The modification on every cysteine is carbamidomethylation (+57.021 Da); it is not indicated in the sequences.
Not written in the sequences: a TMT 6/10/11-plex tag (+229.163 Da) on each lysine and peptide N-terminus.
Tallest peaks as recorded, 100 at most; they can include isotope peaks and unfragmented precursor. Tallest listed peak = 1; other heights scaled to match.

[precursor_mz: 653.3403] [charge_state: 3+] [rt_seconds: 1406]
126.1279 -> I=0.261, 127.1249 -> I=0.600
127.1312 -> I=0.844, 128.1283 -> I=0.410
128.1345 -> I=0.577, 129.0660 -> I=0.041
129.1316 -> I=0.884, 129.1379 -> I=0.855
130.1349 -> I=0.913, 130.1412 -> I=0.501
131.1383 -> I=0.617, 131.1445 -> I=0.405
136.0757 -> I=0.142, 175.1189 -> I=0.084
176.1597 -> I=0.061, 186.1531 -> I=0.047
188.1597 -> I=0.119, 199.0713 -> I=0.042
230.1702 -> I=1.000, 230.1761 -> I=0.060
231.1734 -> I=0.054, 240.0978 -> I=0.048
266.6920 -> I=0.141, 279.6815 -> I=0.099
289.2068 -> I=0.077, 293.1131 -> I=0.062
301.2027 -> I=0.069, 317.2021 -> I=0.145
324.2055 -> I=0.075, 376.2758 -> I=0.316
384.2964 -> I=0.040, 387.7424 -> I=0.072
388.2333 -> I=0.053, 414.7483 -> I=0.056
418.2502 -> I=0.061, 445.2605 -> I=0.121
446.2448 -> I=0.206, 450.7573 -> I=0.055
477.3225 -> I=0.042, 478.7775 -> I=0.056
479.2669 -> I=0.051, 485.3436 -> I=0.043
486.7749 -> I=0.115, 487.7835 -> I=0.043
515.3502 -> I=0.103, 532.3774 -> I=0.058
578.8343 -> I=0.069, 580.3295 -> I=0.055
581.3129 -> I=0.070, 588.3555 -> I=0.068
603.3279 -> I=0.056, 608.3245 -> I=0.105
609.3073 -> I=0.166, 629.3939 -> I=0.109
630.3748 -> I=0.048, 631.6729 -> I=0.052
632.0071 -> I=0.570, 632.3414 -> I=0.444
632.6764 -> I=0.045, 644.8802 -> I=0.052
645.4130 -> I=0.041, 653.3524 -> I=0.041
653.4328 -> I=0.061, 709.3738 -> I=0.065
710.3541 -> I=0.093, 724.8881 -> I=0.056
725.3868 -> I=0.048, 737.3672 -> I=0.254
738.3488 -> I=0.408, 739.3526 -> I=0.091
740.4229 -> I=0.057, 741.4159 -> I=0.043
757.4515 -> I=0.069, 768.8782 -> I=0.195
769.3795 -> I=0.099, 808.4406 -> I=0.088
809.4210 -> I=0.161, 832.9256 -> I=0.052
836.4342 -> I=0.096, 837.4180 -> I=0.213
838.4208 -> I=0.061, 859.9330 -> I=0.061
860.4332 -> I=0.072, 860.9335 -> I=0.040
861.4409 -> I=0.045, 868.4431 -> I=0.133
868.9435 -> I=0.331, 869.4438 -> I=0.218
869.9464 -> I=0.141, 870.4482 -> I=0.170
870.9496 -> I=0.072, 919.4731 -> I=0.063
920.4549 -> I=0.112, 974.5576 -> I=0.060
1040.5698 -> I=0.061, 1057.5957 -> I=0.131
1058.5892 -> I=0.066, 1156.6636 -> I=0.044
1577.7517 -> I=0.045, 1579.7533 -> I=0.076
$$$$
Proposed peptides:
1) SQ[Deamidated]YEVM[Oxidation]AEQNRK (confidence 60%)
2) SQYEVM[Oxidation]AEQN[Deamidated]RK (confidence 35%)
Positional isomers that this scan does not fully resolve.
Protein: Keratin, type I cytoskeletal 19 (KRT19, P08727)
Species: Homo sapiens
Matched peaks (top candidate):
tag reporter 126.1279
tag reporter 127.1249
tag reporter 127.1312
tag reporter 128.1283
tag reporter 128.1345
tag reporter 129.1316
tag reporter 129.1379
tag reporter 130.1349
tag reporter 130.1412
tag reporter 131.1383
tag reporter 131.1445
immonium Y 136.0757
intact tag 230.1702
intact tag M+1 231.1734
y2²⁺ 266.6920
a1 289.2068
b1 317.2021
y1 376.2758
y4²⁺ 387.7424
a2 418.2502
b2 446.2448
y6-H2O²⁺ 478.7775
y6-NH3²⁺ 479.2669
y2-NH3 515.3502
y2 532.3774
a3 581.3129
b3 609.3073
y3-NH3 629.3939
prec-CH4SO³⁺ 632.0071
prec-CH4SO³⁺ M+1 632.3414
prec-CH4SO³⁺ M+2 632.6764
a4 710.3541
b4 738.3488
b4 M+1 739.3526
y4-NH3 757.4515
a5 809.4210
b5 837.4180
b5 M+1 838.4208
b6-CH4SO 920.4549
y6 974.5576
y7-CH4SO 1057.5957
y8-CH4SO 1156.6636

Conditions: Sample origin: Homo sapiens. Conditions of this sample: run type: fraction series; material: cells; fraction: 2. Proteolysis was carried out with trypsin. Instrument and fragmentation method: Q Exactive HF, HCD.